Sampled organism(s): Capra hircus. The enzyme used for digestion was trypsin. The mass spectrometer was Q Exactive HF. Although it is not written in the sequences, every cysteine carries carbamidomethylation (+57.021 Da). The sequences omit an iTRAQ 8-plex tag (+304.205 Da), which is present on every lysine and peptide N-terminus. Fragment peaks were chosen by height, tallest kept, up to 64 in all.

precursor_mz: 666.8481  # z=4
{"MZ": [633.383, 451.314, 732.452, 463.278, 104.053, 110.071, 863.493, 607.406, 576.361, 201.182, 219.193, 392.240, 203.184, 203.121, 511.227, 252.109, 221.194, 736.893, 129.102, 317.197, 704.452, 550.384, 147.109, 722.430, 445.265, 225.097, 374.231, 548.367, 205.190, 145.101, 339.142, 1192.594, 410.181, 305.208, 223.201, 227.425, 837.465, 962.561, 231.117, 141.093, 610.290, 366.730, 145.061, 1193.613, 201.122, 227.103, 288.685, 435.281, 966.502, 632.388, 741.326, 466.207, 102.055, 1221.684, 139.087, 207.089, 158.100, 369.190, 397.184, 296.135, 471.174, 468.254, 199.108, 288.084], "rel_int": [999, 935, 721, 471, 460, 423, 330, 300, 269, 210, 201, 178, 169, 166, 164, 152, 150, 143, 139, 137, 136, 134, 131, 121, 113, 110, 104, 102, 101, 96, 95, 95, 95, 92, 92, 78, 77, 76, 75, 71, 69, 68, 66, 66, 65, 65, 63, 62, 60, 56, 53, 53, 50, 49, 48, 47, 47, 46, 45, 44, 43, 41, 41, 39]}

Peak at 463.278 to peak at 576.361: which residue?
They sit 113.083 apart, and that matches leucine or isoleucine (L/I) (residue mass 113.084).

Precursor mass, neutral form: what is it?
Take the m/z, subtract 1.00728, multiply what remains by 4, and you get 2663.363 Da.

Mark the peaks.
451.31: y1 | 550.38: y2 | 607.41: y3 | 722.43: y4 | 837.47: y5 | 966.50: y6 | 1192.59: y8 | 392.24: b1 | 463.28: b2 | 576.36: b3 | 633.38: b4 | 732.45: b5 | 863.49: b6 | 962.56: b7 | 1221.68: b10 | 736.89: b12^2+ | 445.27: b2-H2O | 435.28: a2 | 548.37: a3 | 704.45: a5 | 199.11: internal PE-CO | 201.12: internal VT | 203.12: internal VM-CO | 207.09: internal SH-H2O | 225.10: internal SH | 227.10: internal PE | 231.12: internal VM | 252.11: internal HN | 288.08: internal DN(+0.98)G | 296.14: internal ASH | 339.14: internal SHN | 397.18: internal TASH | 102.06: E immonium | 104.05: M immonium | 110.07: H immonium

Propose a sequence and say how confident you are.
SAIGVMVTASHNPEEDN(+0.98)GVK
Match probability: 0.99

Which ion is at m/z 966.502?
For m/z 966.502, the assignment is y6: the last 6 residues (EDNGVK), charge 1+.

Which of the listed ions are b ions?
b1, b2, b3, b4, b5, b6, b7, b10 and b12.